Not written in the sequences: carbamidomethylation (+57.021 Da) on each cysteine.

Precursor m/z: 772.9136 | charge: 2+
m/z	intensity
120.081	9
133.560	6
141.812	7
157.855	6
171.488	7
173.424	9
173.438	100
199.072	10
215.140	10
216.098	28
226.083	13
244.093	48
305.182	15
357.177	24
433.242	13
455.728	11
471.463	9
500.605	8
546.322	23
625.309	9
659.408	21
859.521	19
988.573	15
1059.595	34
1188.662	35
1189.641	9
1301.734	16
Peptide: NELEAESLLLQSAK
Assignment confidence: 99%
Modified residues: none | Mass error: +2.1 ppm | Intensity explained: 59% | Backbone bonds with an ion: 9 of 13 | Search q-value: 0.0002 | Protein: GI:13385330 (1700010I14Rik, Q7TPG0) | Species: Mus musculus | Measured neutral mass: 1543.813 Da | Order taken from the database: N1-E2, S7-L8, S12-K14
Labelled peaks:
| m/z | ion |
|---|---|
| 305.182 | y3 |
| 433.242 | y4 |
| 546.322 | y5 |
| 659.408 | y6 |
| 859.521 | y8 |
| 988.573 | y9 |
| 1059.595 | y10 |
| 1188.662 | y11 |
| 1301.734 | y12 |
| 244.093 | b2 |
| 357.177 | b3 |
| 226.083 | b2-H2O |
| 216.098 | a2 |

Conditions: organism=Mus musculus. Immunoprecipitation of SLX/SLXL1 from mouse testis lysate followed by mass spectrometry. Testes from wild type, Slx knockout, Slxl1 knockout and double knockout males were compared to identify interacting proteins. The sample: material: testis lysate; treatment: SLX/SLXL1 antibody immunoprecipitation. Protease for the digest: trypsin. MS2 fragmentation method: HCD.